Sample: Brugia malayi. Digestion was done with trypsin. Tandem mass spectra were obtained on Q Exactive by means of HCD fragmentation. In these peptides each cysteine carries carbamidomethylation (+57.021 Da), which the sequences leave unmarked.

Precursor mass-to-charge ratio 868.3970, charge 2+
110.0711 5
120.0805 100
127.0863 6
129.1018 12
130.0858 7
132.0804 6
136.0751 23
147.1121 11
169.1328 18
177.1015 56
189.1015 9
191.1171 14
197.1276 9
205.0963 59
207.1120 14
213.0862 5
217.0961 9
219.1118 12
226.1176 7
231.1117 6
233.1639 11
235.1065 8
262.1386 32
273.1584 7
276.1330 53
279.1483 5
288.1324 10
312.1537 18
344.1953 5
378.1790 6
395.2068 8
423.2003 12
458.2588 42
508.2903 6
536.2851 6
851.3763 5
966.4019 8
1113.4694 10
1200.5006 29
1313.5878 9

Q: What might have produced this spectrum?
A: GFAFISFDDYDPVDK
Conf.: 99%
Close rivals: -

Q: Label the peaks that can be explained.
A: 120.0805: imm F, 129.1018: y1-H2O, 130.0858: y1-NH3, 136.0751: imm Y, 147.1121: y1, 169.1328: int(PV-CO), 177.1015: a2, 191.1171: int(FA-CO), 197.1276: int(PV), 205.0963: b2, 207.1120: int(SF-CO), 213.0862: int(DP), 217.0961: int(SF-H2O), 219.1118: int(FA), 235.1065: int(SF), 262.1386: y2, 276.1330: b3, 312.1537: int(DPV), 395.2068: a4, 423.2003: b4, 458.2588: y4, 508.2903: a5, 536.2851: b5, 851.3763: y7, 966.4019: y8, 1113.4694: y9, 1200.5006: y10, 1313.5878: y11

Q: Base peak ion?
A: The identity of the m/z 120.0805 peak is imm F: the immonium ion of phenylalanine.

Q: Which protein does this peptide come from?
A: Bm9909, isoform c (Bm9909, A0A1I9G293), residues 150 to 164.

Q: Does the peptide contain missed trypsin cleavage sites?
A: Missed sites: 0.

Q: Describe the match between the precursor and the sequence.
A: Expected m/z 868.3961; deviation +1.0 ppm.